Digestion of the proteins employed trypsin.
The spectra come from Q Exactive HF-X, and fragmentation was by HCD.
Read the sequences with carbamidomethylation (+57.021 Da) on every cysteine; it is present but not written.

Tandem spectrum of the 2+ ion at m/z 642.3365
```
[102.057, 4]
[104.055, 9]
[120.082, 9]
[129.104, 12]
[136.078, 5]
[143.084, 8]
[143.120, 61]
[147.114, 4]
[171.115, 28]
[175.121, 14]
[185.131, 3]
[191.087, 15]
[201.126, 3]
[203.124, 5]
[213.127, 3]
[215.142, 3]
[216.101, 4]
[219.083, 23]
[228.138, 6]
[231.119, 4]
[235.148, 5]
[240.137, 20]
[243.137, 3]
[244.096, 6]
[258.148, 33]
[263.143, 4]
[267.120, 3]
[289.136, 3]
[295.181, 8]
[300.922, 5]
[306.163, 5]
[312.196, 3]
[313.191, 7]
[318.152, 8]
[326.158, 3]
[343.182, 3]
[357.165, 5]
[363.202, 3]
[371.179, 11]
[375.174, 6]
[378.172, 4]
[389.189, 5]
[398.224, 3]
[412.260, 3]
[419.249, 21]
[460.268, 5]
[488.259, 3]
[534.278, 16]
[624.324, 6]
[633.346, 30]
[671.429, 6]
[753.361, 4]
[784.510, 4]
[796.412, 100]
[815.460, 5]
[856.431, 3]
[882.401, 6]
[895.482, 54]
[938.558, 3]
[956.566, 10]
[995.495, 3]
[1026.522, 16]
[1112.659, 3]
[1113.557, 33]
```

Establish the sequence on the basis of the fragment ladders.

The neutral mass calculated from the precursor m/z 642.3365 and charge 2+ is 1282.658 Da.

The y-ion series, read from the C-terminus, with a start of 19.018 (water plus a proton):
y1 175.121: +156.103 = R
y2 306.163: +131.042 = M
y3 419.249: +113.086 = L/I
y4 534.278: +115.029 = D
y5 633.346: +99.068 = V
y6 796.412: +163.066 = Y
y7 895.482: +99.070 = V
y8 1026.522: +131.040 = M
y9 1113.557: +87.035 = S
Last y -> MH+ (whole peptide): 170.11 = a gap consistent with A + V, or G + L/I

b series (read from the N-terminus; start 1.007, a proton):
b2 171.115: +170.108 = a gap consistent with A + V, or G + L/I
b3 258.148: +87.033 = S
b4 389.189: +131.041 = M
b5 488.259: +99.070 = V

These steps get as far as <170.108>SMVYVDLMR, leaving the gaps open. L = Leu or Ile.

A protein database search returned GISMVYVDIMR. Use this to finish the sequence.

- GI: calculated 170.106, observed 170.108
Whole peptide: calculated 1282.641 Da, measured 1282.658.

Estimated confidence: 0.99
Fragment ions: 104.055 immonium M | 136.078 immonium Y | 143.120 a2 | 171.115 b2 | 175.121 y1 | 191.087 int. SM-28 | 201.126 int. IS | 203.124 int. MV-28 | 219.083 int. SM | 231.119 int. MV | 235.148 int. VY-28 | 240.137 b3-18 | 258.148 b3 | 263.143 int. VY | 289.136 y2-17 | 306.163 y2 | 318.152 int. SMV | 371.179 b4-18 | 378.172 int. YVD | 389.189 b4 | 419.249 y3 | 460.268 a5 | 488.259 b5 | 534.278 y4 | 633.346 y5 | 796.412 y6 | 895.482 y7 | 1026.522 y8 | 1113.557 y9